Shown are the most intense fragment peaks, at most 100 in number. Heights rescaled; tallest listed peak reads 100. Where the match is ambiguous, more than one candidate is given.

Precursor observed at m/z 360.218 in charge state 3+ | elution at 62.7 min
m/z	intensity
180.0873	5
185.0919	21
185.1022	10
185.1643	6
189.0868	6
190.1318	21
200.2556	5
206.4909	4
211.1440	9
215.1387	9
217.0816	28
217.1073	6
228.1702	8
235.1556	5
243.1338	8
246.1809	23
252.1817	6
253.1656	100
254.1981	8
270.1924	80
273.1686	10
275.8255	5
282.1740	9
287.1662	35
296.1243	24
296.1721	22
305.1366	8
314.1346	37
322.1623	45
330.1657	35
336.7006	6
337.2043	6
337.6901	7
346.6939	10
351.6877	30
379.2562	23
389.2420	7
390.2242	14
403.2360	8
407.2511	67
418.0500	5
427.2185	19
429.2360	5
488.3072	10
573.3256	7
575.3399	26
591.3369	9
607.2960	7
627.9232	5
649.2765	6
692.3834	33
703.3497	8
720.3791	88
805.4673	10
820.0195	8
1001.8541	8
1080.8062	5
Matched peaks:
y(2) +VK 246.18
y(4) +EL 488.31
y(5) +S 575.34
y(6)^2+ +P 336.70
b(2) +IR 270.19
b(3) +H 407.25
b(5) +PS 591.34
b(5)^2+ 296.17
b(6) +E 720.38
y(2)-H2O 228.17
b(2)-H2O 252.18
b(2)-NH3 253.17
b(3)-H2O 389.24
b(3)-NH3 390.22
b(5)-H2O 573.33
b(5)-H2O^2+ 287.17
b(6)-NH3 703.35
b(6)-H2O^2+ 351.69
a(3) 379.26
a(6) 692.38
PS internal 185.09
SE-CO internal 189.09
EL-CO internal 215.14
SE internal 217.08
EL internal 243.13
PSE-H2O internal 296.12
PSE internal 314.13
SEL internal 330.17
PSEL internal 427.22
SELV internal 429.24
What it could be: {"IRHPSELVK": 0.99}
Modifications: none
Calculated monoisotopic mass: 1077.6295 Da
Share of listed intensity explained: 77%
Bonds covered: 6 of 8
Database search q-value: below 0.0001
Species: Chlorobaculum tepidum
Measured neutral mass: 1077.632 Da
Order not shown by the fragments: I1-R2, V8-K9

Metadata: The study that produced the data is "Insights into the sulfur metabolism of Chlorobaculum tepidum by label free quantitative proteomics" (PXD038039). Sample source (organism): Chlorobaculum tepidum TLS. Recorded for this sample: material: whole cell lysate; time: 20 hours post incubation. The peptides result from digestion with trypsin. Fragmentation was done with HCD.